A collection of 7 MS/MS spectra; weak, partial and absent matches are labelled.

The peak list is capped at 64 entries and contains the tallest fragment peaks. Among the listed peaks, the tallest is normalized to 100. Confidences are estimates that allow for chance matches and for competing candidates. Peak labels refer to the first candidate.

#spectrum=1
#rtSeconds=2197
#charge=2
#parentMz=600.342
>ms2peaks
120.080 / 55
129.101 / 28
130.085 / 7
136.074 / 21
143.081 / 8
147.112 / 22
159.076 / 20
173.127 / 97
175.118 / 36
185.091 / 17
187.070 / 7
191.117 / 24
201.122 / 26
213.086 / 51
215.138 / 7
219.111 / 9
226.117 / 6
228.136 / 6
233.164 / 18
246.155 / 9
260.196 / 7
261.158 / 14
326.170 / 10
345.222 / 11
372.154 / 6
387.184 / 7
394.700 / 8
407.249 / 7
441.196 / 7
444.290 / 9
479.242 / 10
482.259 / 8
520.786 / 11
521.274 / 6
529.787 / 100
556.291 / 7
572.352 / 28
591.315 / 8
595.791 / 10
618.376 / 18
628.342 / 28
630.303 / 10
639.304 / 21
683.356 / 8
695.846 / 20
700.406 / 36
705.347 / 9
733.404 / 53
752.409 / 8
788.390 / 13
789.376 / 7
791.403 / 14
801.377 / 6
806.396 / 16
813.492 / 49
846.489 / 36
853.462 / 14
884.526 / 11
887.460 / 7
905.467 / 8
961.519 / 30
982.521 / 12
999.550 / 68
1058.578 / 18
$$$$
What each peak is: 173.13 is a2 | 999.55 is y9 | 813.49 is y7 | 175.12 is y1 | 700.41 is y6 | 572.35 is y5 | 201.12 is b2 | 982.52 is y9-NH3 | 884.53 is y8 | 345.22 is y3 | 444.29 is y4 | 246.16 is y2 | 482.26 is b5-H2O | 387.18 is b4 | 407.25 is y7²⁺
Peptide: SLN[Deamidated]ALQQVVAR
Conf.: secure
Next best: nothing close
Neutral mass: 1198.669 Da

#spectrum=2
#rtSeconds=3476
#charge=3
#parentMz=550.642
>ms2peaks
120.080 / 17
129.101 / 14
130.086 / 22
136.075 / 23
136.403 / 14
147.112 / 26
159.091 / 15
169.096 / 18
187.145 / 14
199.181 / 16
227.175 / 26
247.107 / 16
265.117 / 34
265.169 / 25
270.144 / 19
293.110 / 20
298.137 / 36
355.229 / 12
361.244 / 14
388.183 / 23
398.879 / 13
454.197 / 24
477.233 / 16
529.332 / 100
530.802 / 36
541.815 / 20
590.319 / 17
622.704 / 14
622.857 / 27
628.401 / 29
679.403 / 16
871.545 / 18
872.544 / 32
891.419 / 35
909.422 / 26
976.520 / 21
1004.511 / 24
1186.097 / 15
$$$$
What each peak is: 529.33 is y5 | 530.80 is y10²⁺ | 891.42 is b8-H2O | 265.12 is a2 | 628.40 is y6 | 622.86 is y12²⁺ | 909.42 is b8 | 147.11 is y1 | 265.17 is y5²⁺ | 1004.51 is b9-H2O | 388.18 is b3-H2O | 136.08 is Y immonium | 130.09 is y1-NH3 | 293.11 is b2 | 270.14 is internal PAT | 169.10 is internal PA | 590.32 is b5 | 679.40 is y13²⁺ | 477.23 is b4 | 129.10 is y1-H2O | 361.24 is y3
Peptide: EYLALPAEIVPATIK and a sodium ion in place of a proton (+21.982 Da), position not fixed by the fragments
Conf.: probable
Next best: nothing close
Neutral mass: 1648.904 Da

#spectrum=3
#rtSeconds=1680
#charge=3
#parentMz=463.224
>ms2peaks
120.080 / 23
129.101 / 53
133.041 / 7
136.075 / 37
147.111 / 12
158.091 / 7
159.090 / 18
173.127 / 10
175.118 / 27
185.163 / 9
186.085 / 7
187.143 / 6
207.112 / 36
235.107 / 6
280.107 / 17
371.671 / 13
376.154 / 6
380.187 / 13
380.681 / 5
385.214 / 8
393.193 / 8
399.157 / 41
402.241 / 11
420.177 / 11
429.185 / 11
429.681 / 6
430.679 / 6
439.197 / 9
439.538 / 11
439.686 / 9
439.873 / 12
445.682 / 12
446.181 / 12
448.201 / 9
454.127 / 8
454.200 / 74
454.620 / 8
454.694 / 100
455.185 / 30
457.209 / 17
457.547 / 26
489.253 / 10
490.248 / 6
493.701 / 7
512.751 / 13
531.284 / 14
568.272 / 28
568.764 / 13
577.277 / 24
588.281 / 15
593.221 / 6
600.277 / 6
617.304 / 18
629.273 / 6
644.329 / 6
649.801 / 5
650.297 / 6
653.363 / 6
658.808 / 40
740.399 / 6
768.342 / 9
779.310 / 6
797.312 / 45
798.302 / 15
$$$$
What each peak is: 658.81 is y10²⁺ | 136.08 is Y immonium | 207.11 is a2 | 568.27 is y9-H2O²⁺ | 175.12 is y1 | 457.55 is prec-NH3³⁺ | 577.28 is y9²⁺ | 457.21 is prec-H2O³⁺ | 531.28 is y4 | 568.76 is y9-NH3²⁺ | 512.75 is y8²⁺ | 439.87 is y10³⁺ isotope | 429.19 is b7²⁺ | 402.24 is y3 | 420.18 is b7-H2O²⁺ | 439.54 is y10³⁺ | 385.21 is y3-NH3 | 493.70 is b8²⁺ | 158.09 is y1-NH3 | 650.30 is y10-NH3²⁺ | 235.11 is b2 | 649.80 is y10-H2O²⁺
Peptide: AYEVLKDENLR with a calcium ion in place of two protons (+37.947 Da) (unlocalised)
Conf.: probable
Next best: nothing close
Neutral mass: 1386.650 Da

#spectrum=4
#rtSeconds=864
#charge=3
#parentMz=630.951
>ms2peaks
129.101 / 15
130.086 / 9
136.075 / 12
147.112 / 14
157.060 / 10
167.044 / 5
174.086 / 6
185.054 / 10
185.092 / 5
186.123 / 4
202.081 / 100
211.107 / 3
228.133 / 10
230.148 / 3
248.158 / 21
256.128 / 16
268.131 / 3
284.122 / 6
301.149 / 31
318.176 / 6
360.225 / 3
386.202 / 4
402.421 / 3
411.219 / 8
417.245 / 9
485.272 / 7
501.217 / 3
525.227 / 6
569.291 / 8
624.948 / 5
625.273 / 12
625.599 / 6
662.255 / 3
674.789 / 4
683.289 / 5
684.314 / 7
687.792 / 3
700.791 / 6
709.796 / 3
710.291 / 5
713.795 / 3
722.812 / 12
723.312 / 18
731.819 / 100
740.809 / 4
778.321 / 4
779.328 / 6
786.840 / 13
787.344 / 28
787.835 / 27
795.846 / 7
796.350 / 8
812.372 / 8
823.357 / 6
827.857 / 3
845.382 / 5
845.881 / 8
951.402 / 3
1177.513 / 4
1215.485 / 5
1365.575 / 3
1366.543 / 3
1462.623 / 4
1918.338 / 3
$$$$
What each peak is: none made
Peptide: none found
Neutral mass: 1889.831 Da

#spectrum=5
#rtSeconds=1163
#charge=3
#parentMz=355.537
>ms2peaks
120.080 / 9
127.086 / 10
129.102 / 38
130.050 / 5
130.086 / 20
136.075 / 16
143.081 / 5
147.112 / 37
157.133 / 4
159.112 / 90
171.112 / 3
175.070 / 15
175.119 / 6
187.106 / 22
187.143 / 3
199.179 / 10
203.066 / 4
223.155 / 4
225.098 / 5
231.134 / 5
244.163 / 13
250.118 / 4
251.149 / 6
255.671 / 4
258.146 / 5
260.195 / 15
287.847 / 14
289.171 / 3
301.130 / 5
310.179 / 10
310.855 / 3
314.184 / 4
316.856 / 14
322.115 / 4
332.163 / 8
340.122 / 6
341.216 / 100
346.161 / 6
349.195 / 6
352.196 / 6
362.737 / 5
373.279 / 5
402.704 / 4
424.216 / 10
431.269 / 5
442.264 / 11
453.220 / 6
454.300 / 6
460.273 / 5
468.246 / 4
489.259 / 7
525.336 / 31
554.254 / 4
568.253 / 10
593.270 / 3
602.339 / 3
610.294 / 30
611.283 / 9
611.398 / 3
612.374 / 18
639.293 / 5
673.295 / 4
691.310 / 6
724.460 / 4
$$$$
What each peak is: 129.10 is y1-H2O | 147.11 is y1 | 130.09 is y1-NH3 | 260.20 is y2 | 175.07 is a2 | 287.85 is y7³⁺ | 316.86 is y8³⁺ | 349.20 is prec-H2O³⁺ | 346.16 is b6²⁺ | 352.20 is internal HLT | 691.31 is b6 | 340.12 is b3 | 362.74 is y6²⁺ | 373.28 is y3 | 431.27 is y7²⁺ | 554.25 is b5 | 724.46 is y6 | 673.30 is b6-H2O | 255.67 is y4²⁺ | 402.70 is b7²⁺ | 203.07 is b2 | 322.12 is b3-H2O | 187.14 is y3²⁺
Peptide: DSHLTHILK with an M+1 precursor
Conf.: secure
Next best: nothing close
Neutral mass: 1063.589 Da (M+1 peak)

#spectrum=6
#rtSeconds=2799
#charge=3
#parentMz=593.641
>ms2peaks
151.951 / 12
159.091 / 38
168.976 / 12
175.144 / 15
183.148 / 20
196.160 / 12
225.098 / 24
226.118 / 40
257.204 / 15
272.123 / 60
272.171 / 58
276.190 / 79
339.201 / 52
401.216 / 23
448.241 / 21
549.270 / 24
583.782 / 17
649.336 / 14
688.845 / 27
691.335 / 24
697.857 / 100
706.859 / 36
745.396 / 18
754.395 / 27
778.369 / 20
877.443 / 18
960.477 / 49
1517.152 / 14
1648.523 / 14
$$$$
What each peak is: 697.86 is y12²⁺ | 272.12 is b3 | 272.17 is y2 | 960.48 is y8 | 688.85 is y12-H2O²⁺ | 754.40 is y13²⁺ | 549.27 is y9²⁺ | 225.10 is internal SH | 401.22 is y3 | 745.40 is y13-H2O²⁺ | 877.44 is y7 | 583.78 is y10-H2O²⁺ | 649.34 is y11²⁺
Peptide: GDVLPLSHT[Dehydrated]ITFDEPR
Conf.: probable
Next best: nothing close
Neutral mass: 1777.901 Da

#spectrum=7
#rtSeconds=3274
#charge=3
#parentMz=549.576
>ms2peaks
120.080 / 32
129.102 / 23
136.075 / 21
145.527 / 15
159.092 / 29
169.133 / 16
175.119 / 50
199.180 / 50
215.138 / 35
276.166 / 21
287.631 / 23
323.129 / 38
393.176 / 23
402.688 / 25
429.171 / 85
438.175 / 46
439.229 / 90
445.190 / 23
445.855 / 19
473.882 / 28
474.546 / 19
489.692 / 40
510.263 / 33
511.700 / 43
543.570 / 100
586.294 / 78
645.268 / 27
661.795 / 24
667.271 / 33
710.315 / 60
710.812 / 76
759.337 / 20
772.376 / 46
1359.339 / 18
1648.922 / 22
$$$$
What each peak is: 543.57 is prec-H2O³⁺ | 439.23 is y3 | 586.29 is y4 | 175.12 is y1 | 772.38 is y5 | 511.70 is y7²⁺ | 215.14 is a2 | 667.27 is y10²⁺ | 120.08 is F immonium | 159.09 is W immonium | 445.19 is y10³⁺ | 276.17 is y2 | 136.08 is Y immonium | 759.34 is y12²⁺
Peptide: ELAPVDPDWFYTR, carrying a calcium ion in place of two protons (+37.947 Da) at an undetermined site
Conf.: probable
Next best: nothing close
Neutral mass: 1645.706 Da

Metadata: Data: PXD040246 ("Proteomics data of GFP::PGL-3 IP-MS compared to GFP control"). The material is from Caenorhabditis elegans. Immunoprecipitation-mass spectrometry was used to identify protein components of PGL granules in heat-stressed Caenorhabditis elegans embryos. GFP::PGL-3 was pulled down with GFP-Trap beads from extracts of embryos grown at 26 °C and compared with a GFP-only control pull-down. Experimental condition: material: embryos; treatment: heat stress (26 °C); extract: GFP-Trap immunoprecipitation. The protein sample was treated with trypsin for digestion. Instrument: Orbitrap Exploris 480 (fragmentation by HCD).